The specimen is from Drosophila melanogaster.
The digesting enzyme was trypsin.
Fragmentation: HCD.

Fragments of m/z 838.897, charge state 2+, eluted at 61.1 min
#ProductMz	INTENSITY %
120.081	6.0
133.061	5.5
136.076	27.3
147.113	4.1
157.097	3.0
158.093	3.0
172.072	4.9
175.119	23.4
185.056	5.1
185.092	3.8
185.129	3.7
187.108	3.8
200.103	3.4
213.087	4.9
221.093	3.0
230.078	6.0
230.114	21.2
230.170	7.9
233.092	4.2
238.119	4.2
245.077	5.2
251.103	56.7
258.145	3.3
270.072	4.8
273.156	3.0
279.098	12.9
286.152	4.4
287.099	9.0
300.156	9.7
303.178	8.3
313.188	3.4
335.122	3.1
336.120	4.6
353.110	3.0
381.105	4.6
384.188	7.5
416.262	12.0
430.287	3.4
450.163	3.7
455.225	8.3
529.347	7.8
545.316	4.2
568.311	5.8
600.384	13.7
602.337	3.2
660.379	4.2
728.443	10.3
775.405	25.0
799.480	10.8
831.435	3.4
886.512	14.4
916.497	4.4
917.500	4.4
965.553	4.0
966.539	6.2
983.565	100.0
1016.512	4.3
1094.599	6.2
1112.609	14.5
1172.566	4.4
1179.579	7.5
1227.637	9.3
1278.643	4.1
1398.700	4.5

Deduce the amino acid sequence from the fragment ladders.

With m/z 838.897 and charge 2+, the precursor has a neutral mass of 1675.779 Da.

y ions in order from the C-terminus, measured from water plus a proton (19.018):
y1 175.119: +156.101 = R
y2 303.178: +128.059 = Q
y3 416.262: +113.084 = L/I
y4 529.347: +113.085 = L/I
y5 600.384: +71.037 = A
y6 728.443: +128.059 = Q
y7 799.480: +71.037 = A
y8 886.512: +87.032 = S
y9 983.565: +97.053 = P
y10 1112.609: +129.044 = E
y11 1227.637: +115.028 = D
y13 1398.700: +171.063 = a mass that would fit G + N
The whole peptide (MH+) lies 278.09 above the last y ion, matching a mass that would fit D + Y, or M + M(+15.99)

b series | from N-terminus | start H+ (1.007):
b2 279.098: +278.091 = a mass that would fit D + Y, or F + M, or M + M(+15.99)
b3 336.120: +57.022 = G
b4 450.163: +114.043 = N

Putting the steps together: <278.091>GNDEPSAQALLQR. This is not a full sequence. Any L could be I.

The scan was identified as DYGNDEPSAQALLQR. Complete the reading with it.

278.091: DY, 278.090 by calculation
Peptide mass: 1675.780 Da (calculated).

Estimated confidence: almost certain
Fragment ions:
- y1, 175.119
- y2, 303.178
- y3, 416.262
- y4, 529.347
- y5, 600.384
- y6, 728.443
- y7, 799.480
- y8, 886.512
- y9, 983.565
- y10, 1112.609
- y11, 1227.637
- y13, 1398.700
- b2, 279.098
- b3, 336.120
- b4, 450.163
- y1-NH3, 158.093
- y2-NH3, 286.152
- y9-H2O, 965.553
- y9-NH3, 966.539
- y10-H2O, 1094.599
- a2, 251.103
- int. PS-CO, 157.097
- int. GN, 172.072
- int. PS, 185.092
- int. AL, 185.129
- int. AQ, 200.103
- int. YG, 221.093
- int. ND, 230.078
- int. DE, 245.077
- int. GND, 287.099
- int. QAL, 313.188
- int. PSAQ, 384.188
- int. PSAQA, 455.225
- int. PSAQAL, 568.311
- Y immonium, 136.076